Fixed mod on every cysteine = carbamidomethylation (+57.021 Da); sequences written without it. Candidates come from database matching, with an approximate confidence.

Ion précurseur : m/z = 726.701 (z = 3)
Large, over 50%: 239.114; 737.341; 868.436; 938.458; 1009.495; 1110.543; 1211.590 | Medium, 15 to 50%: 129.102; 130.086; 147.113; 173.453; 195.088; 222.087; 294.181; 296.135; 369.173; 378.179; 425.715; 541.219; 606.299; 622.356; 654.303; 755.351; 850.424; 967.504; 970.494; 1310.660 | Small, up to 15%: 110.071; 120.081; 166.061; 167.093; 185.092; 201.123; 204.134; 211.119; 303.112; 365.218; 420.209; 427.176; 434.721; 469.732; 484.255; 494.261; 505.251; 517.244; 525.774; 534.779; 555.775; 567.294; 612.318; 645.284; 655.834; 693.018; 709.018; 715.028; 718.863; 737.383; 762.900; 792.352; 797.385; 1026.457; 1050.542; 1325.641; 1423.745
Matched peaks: 147.113 -> y1 +K; 294.181 -> y2 +F; 365.218 -> y3 +A; 494.261 -> y4 +E; 622.356 -> y5 +K; 737.383 -> y6 +D; 938.458 -> y8 +SN; 469.732 -> y8²⁺; 1009.495 -> y9 +A; 505.251 -> y9²⁺; 1110.543 -> y10 +T; 555.775 -> y10²⁺; 1211.590 -> y11 +T; 606.299 -> y11²⁺; 1310.660 -> y12 +V; 655.834 -> y12²⁺; 1423.745 -> y13 +I; 762.900 -> y14²⁺ +T; 970.494 -> y18²⁺; 693.018 -> y19³⁺ +H; 239.114 -> b2 +TH; 296.135 -> b3 +G; 427.176 -> b4 +M; 541.219 -> b5 +N; 654.303 -> b6 +I; 755.351 -> b7 +T; 378.179 -> b7²⁺; 868.436 -> b8 +I; 434.721 -> b8²⁺; 967.504 -> b9 +V; 484.255 -> b9²⁺; 534.779 -> b10²⁺ +T; 129.102 -> y1-H2O; 130.086 -> y1-NH3; 737.341 -> b7-H2O; 369.173 -> b7-H2O²⁺; 850.424 -> b8-H2O; 425.715 -> b8-H2O²⁺; 1050.542 -> b10-H2O; 525.774 -> b10-H2O²⁺; 211.119 -> a2; 167.093 -> int(HG-CO); 195.088 -> int(HG); 201.123 -> int(VT); 303.112 -> int(GMN); 110.071 -> imm(H); 120.081 -> imm(F)
Peptide: THGMNITIVTTASNDKEAFK
How sure: confident, 99%
Calculated monoisotopic mass: 2177.0787 Da; Species: Sulfurospirillum multivorans; Observed mass: 2177.081 Da; Order not shown by the fragments: S13-N14

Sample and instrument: Species in the dataset: Sulfurospirillum multivorans and Sulfurospirillum cavolei NBRC 109482. Proteomics of Sulfurospirillum multivorans and Sulfurospirillum cavolei to study fermentative hydrogen production. Cells were grown on pyruvate alone (fermentation) or pyruvate with fumarate as electron acceptor (respiration), and their proteomes were compared to identify the hydrogenase and enzymes involved in fermentation. The sample: material: cells; extract: crude extract, short SDS gel cleanup. Protein digestion was performed with trypsin. Setup: Orbitrap Fusion, HCD.